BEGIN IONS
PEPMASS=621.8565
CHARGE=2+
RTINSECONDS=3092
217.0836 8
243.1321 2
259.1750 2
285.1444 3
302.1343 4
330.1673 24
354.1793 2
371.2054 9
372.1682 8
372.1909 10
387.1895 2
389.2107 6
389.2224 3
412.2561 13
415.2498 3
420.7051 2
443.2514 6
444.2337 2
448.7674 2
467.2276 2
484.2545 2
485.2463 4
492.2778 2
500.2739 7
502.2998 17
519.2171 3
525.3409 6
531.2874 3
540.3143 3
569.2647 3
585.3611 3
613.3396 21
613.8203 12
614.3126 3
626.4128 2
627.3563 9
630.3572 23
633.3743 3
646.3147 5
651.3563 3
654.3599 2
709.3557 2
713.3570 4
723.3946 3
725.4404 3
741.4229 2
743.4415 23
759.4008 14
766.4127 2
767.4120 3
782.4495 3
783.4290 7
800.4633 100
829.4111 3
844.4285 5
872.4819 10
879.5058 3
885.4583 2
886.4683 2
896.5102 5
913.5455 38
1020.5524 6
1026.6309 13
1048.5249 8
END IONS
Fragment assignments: 389.2107 (y3 +QNK), 502.2998 (y4 +I), 630.3572 (y5 +Q), 743.4415 (y6 +L), 800.4633 (y7 +G), 913.5455 (y8 +L), 1026.6309 (y9 +L), 217.0836 (b2 +SE), 330.1673 (b3 +L), 443.2514 (b4 +L), 500.2739 (b5 +G), 741.4229 (b7 +LQ), 371.2054 (y3-H2O), 372.1909 (y3-NH3), 783.4290 (y7-NH3), 896.5102 (y8-NH3), 448.7674 (y8-NH3^2), 613.3396 (prec-NH3^2), 243.1321 (EL internal), 412.2561 (LGLQ internal), 484.2545 (QIQN internal)
Candidate: SELLGLQIQNK
Confidence: high
Chemical formula: C54H95N15O18; Theoretical neutral mass: 1241.6980 Da; Precursor mass error: +0.4 ppm; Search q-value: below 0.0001; Observed mass: 1241.698 Da; Residues whose order the peaks leave open: S1-E2, Q9-K11

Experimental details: The sample was prepared from Adineta vaga. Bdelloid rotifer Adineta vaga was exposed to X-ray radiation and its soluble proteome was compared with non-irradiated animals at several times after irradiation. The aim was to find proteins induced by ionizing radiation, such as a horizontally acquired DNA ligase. Conditions of this sample: material: whole animal soluble protein extract. The proteins underwent trypsin digestion. What were the spectra measured on? timsTOF Pro.